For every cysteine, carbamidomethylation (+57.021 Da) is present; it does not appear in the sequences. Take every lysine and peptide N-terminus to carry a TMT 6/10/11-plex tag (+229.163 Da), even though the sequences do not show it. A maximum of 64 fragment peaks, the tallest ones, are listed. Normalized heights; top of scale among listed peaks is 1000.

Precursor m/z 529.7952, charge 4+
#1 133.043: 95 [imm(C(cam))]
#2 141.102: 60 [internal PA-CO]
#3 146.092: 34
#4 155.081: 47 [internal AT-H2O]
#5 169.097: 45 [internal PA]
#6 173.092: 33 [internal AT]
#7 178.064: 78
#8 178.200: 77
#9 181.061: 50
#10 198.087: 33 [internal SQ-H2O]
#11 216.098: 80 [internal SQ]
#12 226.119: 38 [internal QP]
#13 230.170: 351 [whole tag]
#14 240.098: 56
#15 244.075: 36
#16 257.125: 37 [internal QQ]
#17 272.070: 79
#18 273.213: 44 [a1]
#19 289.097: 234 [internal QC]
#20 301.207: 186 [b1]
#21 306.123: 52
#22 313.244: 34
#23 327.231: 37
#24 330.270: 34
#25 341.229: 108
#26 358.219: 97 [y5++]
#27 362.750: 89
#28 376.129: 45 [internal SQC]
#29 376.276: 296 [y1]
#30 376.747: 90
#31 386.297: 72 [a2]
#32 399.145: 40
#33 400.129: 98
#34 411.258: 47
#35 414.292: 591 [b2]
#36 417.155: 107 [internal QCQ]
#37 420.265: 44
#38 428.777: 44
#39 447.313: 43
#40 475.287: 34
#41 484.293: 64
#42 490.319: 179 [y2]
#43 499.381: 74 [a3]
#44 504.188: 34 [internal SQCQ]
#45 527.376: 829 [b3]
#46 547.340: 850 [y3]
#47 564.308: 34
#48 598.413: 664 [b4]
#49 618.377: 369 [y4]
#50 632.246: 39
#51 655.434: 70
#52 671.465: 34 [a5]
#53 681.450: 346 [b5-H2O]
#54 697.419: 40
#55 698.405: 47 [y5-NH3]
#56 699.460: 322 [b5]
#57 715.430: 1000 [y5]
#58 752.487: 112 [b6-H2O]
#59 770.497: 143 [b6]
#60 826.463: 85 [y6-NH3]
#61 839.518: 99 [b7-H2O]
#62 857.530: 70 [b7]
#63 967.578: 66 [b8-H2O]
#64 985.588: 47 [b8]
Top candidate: ALLATASQCQQPAGNK (almost certain)
Formula: C84[13C]8H156N24[15N]2O28S
Theoretical neutral mass: 2115.1512 Da
Precursor error: +0.2 ppm
Intensity explained: 84%

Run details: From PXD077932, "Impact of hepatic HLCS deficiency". Organism(s): Mus musculus. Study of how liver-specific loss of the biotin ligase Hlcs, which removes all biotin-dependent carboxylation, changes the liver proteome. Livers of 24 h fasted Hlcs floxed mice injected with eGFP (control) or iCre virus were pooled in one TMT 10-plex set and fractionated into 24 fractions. Conditions of this sample: run type: fraction series; material: liver; genotype: Hlcs floxed; time: 24 h fasted; tmt mix: eGFP-injected control and iCre-injected Hlcs liver knockout; fraction: 12. Cleavage enzyme: trypsin. Peptides were fragmented with HCD and the spectra were recorded on Orbitrap Fusion Lumos.